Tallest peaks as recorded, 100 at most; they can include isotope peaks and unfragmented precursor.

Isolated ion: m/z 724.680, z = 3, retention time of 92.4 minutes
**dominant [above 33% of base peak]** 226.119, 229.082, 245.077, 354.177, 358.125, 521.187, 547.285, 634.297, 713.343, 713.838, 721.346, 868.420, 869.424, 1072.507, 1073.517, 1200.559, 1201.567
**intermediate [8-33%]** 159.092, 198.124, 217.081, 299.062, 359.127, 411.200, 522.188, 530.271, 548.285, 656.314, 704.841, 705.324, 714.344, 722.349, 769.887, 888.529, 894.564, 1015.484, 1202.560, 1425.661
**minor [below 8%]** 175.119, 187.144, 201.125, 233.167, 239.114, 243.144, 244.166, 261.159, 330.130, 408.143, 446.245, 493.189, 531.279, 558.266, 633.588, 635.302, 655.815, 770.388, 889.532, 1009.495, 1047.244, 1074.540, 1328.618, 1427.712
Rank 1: (+42.01)-ADEYLIPQQGFFSSPSTSR
P(correct): 0.99
Theoretical neutral mass: 2171.0171 Da
Matched intensity: 75%
Protein match: Epidermal growth factor receptor (EGFR, P00533)
Protein's organism: Homo sapiens
Ions assigned: 175.119 y1, 198.124 internal-PQ-CO, 217.081 internal-DE-CO, 226.119 internal-PQ, 229.082 b2, 245.077 internal-DE, 330.130 a3, 354.177 internal-PQQ, 358.125 b3, 359.127 b3 isotope, 408.143 internal-DEY, 411.200 internal-PQQG, 521.187 b4, 522.188 b4 isotope, 547.285 y5, 548.285 y5 isotope, 558.266 internal-PQQGF, 655.815 y12-H2O++, 656.314 y12-NH3++, 713.343 y13++, 721.346 y7, 722.349 y7 isotope, 769.887 y14++, 770.388 y14++ isotope, 868.420 y8, 869.424 y8 isotope, 1015.484 y9, 1072.507 y10, 1073.517 y10 isotope, 1200.559 y11, 1201.567 y11 isotope, 1328.618 y12, 1425.661 y13

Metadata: Sample species: Homo sapiens. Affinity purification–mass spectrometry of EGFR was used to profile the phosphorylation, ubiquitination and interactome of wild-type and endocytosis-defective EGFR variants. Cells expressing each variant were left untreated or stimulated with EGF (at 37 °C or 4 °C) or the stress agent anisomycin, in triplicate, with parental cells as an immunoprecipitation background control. Conditions of this sample: material: cells; genotype: EGFR S1039A; treatment: EGF; extract: EGFR immunoprecipitate; method: AP-MS, Q Exactive. Ion dissociation was performed by HCD.